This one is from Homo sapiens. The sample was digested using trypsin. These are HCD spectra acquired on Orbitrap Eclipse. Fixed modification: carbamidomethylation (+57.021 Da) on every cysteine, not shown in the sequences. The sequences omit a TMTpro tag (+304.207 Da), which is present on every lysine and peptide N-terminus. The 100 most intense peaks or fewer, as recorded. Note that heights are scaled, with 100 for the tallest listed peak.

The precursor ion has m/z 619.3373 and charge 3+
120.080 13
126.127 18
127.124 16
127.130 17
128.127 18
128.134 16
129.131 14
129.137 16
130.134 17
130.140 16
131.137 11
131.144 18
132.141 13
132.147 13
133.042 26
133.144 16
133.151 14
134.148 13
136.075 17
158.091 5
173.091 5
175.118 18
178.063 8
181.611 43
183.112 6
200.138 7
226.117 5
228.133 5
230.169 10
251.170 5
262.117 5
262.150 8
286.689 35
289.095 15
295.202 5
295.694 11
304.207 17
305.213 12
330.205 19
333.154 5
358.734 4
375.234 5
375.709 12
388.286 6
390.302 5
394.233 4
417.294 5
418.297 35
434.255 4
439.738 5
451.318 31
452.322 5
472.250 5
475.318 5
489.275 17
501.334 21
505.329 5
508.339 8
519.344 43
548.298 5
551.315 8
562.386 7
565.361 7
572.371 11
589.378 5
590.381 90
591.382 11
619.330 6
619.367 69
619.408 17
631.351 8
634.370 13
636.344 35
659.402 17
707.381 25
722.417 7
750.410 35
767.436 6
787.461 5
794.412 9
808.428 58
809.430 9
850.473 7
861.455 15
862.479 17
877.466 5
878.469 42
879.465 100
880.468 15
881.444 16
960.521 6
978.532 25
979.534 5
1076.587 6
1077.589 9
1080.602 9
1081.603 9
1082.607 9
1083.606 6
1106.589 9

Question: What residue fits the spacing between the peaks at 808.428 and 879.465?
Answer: The observed gap, 71.037, agrees with the residue mass of alanine (A), 71.037.

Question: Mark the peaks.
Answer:
y1 +R 175.118
y2 +S 262.150
y3 +L 375.234
y4 +N 489.275
y5 +F 636.344
y6 +A 707.381
y7 +T 808.428
y8 +A 879.465
y9 +V 978.532
y10 +Q 1106.589
b1 +L 418.297
b2 +T 519.344
b3 +A 590.381
b4 +C 750.410
b5 +Q 878.469
y1-NH3 158.091
y4-NH3 472.250
b2-H2O 501.334
b3-H2O 572.371
a1 390.302
a3 562.386
a4 722.417
a5 850.473
int. TA 173.091
int. QV-CO 200.138
int. QV 228.133
int. FN 262.117
int. CQ 289.095
int. AFN 333.154
immonium F 120.080
immonium C(cam) 133.042
whole tag 305.213
reporter ion 126.127
reporter ion 127.124
reporter ion 127.130
reporter ion 128.127
reporter ion 128.134
reporter ion 129.131
reporter ion 129.137
reporter ion 130.134
reporter ion 130.140
reporter ion 131.137
reporter ion 131.144
reporter ion 132.141
reporter ion 132.147
reporter ion 133.144
reporter ion 133.151
reporter ion 134.148
b3 13C 591.382
y7 13C 809.430
y8 13C 880.468
y9 13C 979.534

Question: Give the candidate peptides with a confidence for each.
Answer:
  LTACQVATAFNLSR, very strong

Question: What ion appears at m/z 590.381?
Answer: You are looking at b3 at m/z 590.381, which corresponds to the first 3 residues (LTA), charge 1+.